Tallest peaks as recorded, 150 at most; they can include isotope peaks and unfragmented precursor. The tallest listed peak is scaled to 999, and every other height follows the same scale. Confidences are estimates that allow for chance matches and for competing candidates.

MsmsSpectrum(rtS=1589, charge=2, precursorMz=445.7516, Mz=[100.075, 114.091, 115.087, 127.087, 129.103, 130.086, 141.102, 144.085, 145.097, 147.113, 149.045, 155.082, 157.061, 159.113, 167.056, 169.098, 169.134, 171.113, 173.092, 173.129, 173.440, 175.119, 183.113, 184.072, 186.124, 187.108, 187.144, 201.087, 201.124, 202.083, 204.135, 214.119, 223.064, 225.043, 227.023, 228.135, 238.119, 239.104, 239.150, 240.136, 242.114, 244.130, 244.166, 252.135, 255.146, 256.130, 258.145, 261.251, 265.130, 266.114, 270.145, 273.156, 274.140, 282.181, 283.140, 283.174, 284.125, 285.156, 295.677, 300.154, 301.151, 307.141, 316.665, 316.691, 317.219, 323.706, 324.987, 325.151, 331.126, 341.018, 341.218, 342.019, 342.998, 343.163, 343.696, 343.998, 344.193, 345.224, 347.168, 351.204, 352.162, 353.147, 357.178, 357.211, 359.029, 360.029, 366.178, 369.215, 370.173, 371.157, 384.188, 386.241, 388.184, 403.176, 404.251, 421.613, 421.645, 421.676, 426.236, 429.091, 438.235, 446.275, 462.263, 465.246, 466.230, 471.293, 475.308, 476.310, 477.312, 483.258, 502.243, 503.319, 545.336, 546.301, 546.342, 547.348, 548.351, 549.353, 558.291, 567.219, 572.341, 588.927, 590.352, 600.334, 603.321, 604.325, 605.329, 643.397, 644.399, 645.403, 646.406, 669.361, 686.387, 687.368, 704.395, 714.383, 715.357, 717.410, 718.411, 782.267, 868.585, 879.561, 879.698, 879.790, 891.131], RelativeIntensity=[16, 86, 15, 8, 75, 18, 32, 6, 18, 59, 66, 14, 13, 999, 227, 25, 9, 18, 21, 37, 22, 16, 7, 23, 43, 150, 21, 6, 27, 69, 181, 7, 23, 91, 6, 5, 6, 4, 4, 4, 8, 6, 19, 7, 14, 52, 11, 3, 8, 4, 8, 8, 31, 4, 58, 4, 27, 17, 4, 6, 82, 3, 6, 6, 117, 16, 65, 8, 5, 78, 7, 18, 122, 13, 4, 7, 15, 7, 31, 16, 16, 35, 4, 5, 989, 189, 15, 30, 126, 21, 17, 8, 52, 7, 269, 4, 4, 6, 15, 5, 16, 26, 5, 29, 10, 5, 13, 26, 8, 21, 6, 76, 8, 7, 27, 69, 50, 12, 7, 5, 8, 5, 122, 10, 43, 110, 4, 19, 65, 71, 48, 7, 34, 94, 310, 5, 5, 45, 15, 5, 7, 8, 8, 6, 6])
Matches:
#1 SVNSVSLGK 0.99
Chemical formula: C37H67N11O14
Monoisotopic mass: 889.4869 Da
Precursor error: +2.0 ppm
Protein: Cytosolic carboxypeptidase 1 (AGTPBP1, Q9UPW5)
Observed mass: 889.489 Da
Explained peaks: y1 at 147.113, y2 at 204.135, y3 at 317.219, y4 at 404.251, y5 at 503.319, y6 at 590.352, y6^2 at 295.677, y7 at 704.395, b2 at 187.108, b3 at 301.151, b4 at 388.184, b7 at 687.368, y1-H2O at 129.103, y1-NH3 at 130.086, y2-H2O at 186.124, y4-H2O at 386.241, y6-H2O at 572.341, y7-H2O at 686.387, y7-H2O^2 at 343.696, b2-H2O at 169.098, b3-H2O at 283.140, b3-NH3 at 284.125, b4-H2O at 370.173, b4-NH3 at 371.157, b7-H2O at 669.361, a2 at 159.113, a3 at 273.156, int(LG) at 171.113, int(SL-CO) at 173.129, int(SL-H2O) at 183.113, int(NS-H2O) at 184.072, int(SL) at 201.124, int(NS) at 202.083, int(VN) at 214.119, int(SLG-H2O) at 240.136, int(SVS-H2O) at 256.130, int(SLG) at 258.145, int(SVS) at 274.140, int(VSLG) at 357.211

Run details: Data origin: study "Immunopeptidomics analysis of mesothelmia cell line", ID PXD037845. Source organism: Homo sapiens. These peptides were analyzed without prior protease digestion. The data come from Orbitrap Fusion.